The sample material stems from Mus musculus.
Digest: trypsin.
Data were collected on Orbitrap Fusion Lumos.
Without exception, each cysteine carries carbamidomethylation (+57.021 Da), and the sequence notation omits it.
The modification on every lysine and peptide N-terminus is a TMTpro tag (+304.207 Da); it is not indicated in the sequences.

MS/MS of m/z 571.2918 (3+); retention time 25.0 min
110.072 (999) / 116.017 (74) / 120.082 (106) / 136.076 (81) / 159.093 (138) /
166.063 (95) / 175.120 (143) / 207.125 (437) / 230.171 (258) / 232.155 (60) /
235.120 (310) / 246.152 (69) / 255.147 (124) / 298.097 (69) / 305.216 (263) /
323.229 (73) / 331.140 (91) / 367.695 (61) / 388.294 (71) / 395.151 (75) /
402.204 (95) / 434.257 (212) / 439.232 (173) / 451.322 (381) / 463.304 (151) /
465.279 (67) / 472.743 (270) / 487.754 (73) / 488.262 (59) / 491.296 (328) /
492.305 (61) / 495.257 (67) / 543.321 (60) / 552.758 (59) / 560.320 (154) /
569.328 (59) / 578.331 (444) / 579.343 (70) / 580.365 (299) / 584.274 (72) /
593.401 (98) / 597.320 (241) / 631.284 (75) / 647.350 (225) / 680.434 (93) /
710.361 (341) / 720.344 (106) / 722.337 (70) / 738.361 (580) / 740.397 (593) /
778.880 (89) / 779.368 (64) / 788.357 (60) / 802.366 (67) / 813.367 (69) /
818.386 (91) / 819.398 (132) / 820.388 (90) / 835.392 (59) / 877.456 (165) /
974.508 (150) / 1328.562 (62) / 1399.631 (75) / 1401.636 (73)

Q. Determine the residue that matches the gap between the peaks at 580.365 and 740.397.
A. The peaks are 160.032 apart, matching cysteine (C) with carbamidomethylation with residue mass 160.031.

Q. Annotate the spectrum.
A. y1 451.322 | y2 580.365 | y3 740.397 | y4 877.456 | y4++ 439.232 | y5 974.508 | y5++ 487.754 | b1 491.296 | b2 578.331 | b3 738.361 | b2-H2O 560.320 | b3-H2O 720.344 | a1 463.304 | a3 710.361 | internal PH-CO 207.125 | internal PH 235.120 | internal HC 298.097 | internal CPH 395.151 | imm. H 110.072 | imm. W 159.093 | tag ion 305.216

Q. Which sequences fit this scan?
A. WSCPHCEK
How sure: 0.99
Alternatives: none

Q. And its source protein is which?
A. Chromodomain-helicase-DNA-binding protein 5 (Chd5, A2A8L1), residues 384 to 391; the same sequence is also encoded elsewhere (other genes: 2).

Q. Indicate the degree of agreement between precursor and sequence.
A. Theory gives m/z 571.2895; the error is then +4.0 ppm.

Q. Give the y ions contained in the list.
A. y1, y2, y3, y4 and y5.

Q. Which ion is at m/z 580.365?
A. What appears at m/z 580.365 is y2, namely the last 2 residues (EK), charge 1+.